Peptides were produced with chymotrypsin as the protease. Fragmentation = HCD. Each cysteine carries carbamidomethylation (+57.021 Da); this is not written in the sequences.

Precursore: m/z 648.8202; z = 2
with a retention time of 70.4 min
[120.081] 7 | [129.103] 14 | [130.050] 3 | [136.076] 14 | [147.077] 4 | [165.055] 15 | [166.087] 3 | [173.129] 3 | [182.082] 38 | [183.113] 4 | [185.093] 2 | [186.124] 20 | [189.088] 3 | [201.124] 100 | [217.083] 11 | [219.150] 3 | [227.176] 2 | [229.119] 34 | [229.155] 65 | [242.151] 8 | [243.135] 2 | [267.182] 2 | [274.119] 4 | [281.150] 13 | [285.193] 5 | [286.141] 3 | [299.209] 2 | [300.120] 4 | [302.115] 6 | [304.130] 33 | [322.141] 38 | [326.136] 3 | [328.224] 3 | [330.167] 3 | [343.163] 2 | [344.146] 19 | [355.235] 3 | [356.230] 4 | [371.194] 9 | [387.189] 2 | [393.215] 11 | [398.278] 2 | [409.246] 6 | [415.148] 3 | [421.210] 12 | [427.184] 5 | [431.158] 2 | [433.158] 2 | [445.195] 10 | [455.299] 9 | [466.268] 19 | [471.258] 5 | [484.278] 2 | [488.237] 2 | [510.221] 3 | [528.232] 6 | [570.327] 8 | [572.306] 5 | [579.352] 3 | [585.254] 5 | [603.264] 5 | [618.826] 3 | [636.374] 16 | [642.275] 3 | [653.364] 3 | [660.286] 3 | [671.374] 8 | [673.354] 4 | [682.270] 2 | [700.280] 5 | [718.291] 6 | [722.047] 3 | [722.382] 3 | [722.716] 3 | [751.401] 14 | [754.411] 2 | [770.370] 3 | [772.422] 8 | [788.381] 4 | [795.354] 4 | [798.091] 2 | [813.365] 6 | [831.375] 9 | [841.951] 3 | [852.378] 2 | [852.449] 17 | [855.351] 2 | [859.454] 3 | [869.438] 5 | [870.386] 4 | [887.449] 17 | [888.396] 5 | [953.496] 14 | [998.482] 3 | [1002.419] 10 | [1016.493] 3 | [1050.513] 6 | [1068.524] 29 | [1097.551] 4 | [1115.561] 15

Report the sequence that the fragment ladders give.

Precursor m/z 648.8202 at 2+ works out to 1295.626 Da neutral mass.

y series, read from the C-terminus, starting from water plus a proton (19.018):
y1 182.082: +163.064 = Y
y2 281.150: +99.068 = V
y3 409.246: +128.096 = K
y4 466.268: +57.022 = G
y5 579.352: +113.084 = L/I
y6 636.374: +57.022 = G
y7 751.401: +115.027 = D
y8 852.449: +101.048 = T
y9 953.496: +101.047 = T
y10 1068.524: +115.028 = D
Last y ion to whole peptide (MH+): 228.11 = a gap that fits D + L/I, or E + V, or M + P (order open)

b series, reading in from the N-terminus, initial value a proton (1.007):
b2 229.119: +228.112 = a gap that fits D + L/I, or E + V, or M + P (order open)
b3 344.146: +115.027 = D
b4 445.195: +101.049 = T
b 718.291: +273.096 = a gap that fits C(+57.02) + L/I, or S + W (order open)
b 831.375: +113.084 = L/I
b 888.396: +57.021 = G
b 1016.493: +128.097 = K
b 1115.561: +99.068 = V
Last b -> MH+ - H2O (whole peptide): 163.06 = Y

These singly charged ions give only part of the sequence: <gap 228.112>DTTDGLGKVY. Any L could be I.

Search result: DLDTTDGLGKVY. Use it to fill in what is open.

DL weighs 228.111, for the gap of 228.112.
The whole peptide comes to 1295.625 Da, against 1295.626 measured.

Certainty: secure, 99%
Ion assignments:
Y immonium: 136.08
y1: 182.08
int(GK): 186.12
int(DT-CO): 189.09
a2: 201.12
int(DT): 217.08
b2: 229.12
y2: 281.15
int(GKV): 285.19
int(DGL): 286.14
int(LGK): 299.21
b3-H2O: 326.14
int(LDT): 330.17
int(DGLG): 343.16
b3: 344.15
int(GLGK): 356.23
int(TDGL): 387.19
int(LGKV): 398.28
y3: 409.25
b4-H2O: 427.18
int(DTTD): 433.16
b4: 445.20
y4: 466.27
b5-H2O: 528.23
y5: 579.35
y6: 636.37
b7-H2O: 700.28
b7: 718.29
y7: 751.40
b8-H2O: 813.37
b8: 831.38
y8: 852.45
b9-H2O: 870.39
b9: 888.40
y9: 953.50
b10-H2O: 998.48
b10: 1016.49
y10-H2O: 1050.51
y10: 1068.52
b11-H2O: 1097.55
b11: 1115.56